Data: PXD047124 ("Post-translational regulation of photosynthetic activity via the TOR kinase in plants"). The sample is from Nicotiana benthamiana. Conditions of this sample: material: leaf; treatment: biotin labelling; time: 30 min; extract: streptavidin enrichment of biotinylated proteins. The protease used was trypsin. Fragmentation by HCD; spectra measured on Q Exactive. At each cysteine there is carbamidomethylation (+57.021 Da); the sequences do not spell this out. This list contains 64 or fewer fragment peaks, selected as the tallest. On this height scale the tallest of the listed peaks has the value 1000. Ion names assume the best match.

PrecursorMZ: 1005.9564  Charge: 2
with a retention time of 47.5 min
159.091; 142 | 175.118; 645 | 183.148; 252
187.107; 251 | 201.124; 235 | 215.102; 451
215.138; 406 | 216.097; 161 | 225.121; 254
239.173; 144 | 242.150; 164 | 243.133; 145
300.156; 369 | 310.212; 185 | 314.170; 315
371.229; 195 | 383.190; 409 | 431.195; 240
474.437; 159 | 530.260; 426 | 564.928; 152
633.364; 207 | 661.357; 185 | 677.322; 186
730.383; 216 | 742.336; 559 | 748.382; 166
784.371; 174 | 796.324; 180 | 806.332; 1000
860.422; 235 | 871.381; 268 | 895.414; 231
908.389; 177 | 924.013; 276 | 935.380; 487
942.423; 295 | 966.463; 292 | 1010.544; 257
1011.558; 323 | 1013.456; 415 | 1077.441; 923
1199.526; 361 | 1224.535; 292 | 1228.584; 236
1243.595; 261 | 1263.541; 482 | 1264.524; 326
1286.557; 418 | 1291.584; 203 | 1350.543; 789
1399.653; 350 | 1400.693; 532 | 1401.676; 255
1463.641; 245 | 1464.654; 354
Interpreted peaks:
mz,ion
175.118,y1 +R
806.332,y6
935.380,y7 +E
1077.441,y9 +AA
1263.541,y10 +W
1350.543,y11 +S
1463.641,y12 +L
215.102,b2 +DV
314.170,b3 +V
661.357,b6 +SFL
748.382,b7 +S
742.336,y6-CH4SO
871.381,y7-CH4SO
1013.456,y9-CH4SO
1199.526,y10-CH4SO
1286.557,y11-CH4SO
1399.653,y12-CH4SO
383.190,b4-H2O
530.260,b5-H2O
730.383,b7-H2O
187.107,a2
159.091,immonium W
1464.654,y12 isotope
ID: DVVSFLSWAAEPEM[Oxidation]EER, confident, 99%
PTMs: oxidation on M14; Chemical formula: C88H131N21O31S; Precursor mass error: -2.9 ppm; Explained intensity: 55%; Bonds covered: 9 of 16; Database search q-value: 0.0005